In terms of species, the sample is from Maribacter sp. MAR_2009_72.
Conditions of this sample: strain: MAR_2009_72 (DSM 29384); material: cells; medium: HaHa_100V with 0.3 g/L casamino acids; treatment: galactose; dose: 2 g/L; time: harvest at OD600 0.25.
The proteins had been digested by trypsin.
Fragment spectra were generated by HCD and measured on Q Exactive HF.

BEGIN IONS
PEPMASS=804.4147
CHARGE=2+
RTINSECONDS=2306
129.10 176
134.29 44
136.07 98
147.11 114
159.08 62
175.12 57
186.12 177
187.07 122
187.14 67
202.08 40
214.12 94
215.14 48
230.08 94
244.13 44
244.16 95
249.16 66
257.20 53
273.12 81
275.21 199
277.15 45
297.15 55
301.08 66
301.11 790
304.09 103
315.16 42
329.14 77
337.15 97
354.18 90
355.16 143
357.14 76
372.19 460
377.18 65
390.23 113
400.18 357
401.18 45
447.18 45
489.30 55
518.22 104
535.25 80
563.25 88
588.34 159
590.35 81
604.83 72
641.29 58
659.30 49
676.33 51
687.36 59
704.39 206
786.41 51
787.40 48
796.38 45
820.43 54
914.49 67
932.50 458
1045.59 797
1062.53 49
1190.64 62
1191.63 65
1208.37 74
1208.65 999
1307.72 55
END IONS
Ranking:
1. ADNVYLEVNTVDKK (confidence 99%)
Mass error: -3.4 ppm
Explained intensity: 80%
Bond coverage: 11 of 13
Neutral mass: 1606.815 Da
Residues the ladder does not order: A1-D2, E7-V8
Peak labels:
1208.65	y10
1045.59	y9
301.11	b3
372.19	a4
932.50	y8
400.18	b4
704.39	y6
275.21	y2
186.12	int. NV-CO
129.10	y1-H2O
187.07	b2
147.11	y1
390.23	y3
136.07	Y immonium
230.08	int. DN
214.12	int. NV
563.25	b5
273.12	a3
590.35	y5
535.25	a5
329.14	int. DNV
604.83	y10^2+
914.49	y8-H2O
249.16	int. YL-CO
377.18	int. NVY
1191.63	y10-NH3
159.08	a2
1190.64	y10-H2O
687.36	y6-NH3
1307.72	y11
489.30	y4
297.15	int. VNT-H2O
257.20	y2-H2O
676.33	b6
659.30	b6-NH3
277.15	int. YL
244.13	int. DK
315.16	int. VNT